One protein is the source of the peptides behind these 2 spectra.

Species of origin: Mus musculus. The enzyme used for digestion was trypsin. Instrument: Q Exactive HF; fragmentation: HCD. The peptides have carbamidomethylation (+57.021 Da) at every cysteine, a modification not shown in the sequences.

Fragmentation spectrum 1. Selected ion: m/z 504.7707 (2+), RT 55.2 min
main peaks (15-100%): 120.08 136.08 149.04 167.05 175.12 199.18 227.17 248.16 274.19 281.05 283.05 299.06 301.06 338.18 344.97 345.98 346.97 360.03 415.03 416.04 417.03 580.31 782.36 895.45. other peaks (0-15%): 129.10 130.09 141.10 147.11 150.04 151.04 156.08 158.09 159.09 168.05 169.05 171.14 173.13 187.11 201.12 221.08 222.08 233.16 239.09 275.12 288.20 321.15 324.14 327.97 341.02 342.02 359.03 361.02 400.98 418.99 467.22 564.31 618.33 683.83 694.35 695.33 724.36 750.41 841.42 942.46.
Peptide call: ILSDLEYR - almost certain, 99%
Fragment matches: imm. Y at 136.08, y1-NH3 at 158.09, y1 at 175.12, a2 at 199.18, b2 at 227.17, y2-NH3 at 321.15, y2 at 338.18, y3 at 467.22, y4 at 580.31, y5 at 695.33, y6 at 782.36, y7 at 895.45

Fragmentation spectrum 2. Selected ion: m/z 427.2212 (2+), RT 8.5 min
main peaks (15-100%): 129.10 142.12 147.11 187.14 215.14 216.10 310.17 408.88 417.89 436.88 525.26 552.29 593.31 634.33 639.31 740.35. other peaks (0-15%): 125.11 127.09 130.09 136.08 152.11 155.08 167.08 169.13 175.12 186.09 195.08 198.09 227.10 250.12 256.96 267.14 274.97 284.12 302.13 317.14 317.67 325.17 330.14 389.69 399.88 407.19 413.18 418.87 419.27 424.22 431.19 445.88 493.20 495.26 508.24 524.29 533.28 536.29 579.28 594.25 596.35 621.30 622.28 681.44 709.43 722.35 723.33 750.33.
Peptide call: ITNTNYK - almost certain, 99%
Fragment matches: y1-H2O at 129.10, y1-NH3 at 130.09, imm. Y at 136.08, y1 at 147.11, a2 at 187.14, TN-H2O internal at 198.09, b2 at 215.14, TN internal at 216.10, y2 at 310.17, TNT internal at 317.14, NTN internal at 330.14, y3-NH3 at 407.19, y3 at 424.22, TNTN internal at 431.19, NTNY internal at 493.20, y4-NH3 at 508.24, y4 at 525.26, y5-H2O at 621.30, y5-NH3 at 622.28, y5 at 639.31, y6-H2O at 722.35, y6-NH3 at 723.33, y6 at 740.35

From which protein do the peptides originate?
Nebulin (Neb, A0A571BF58).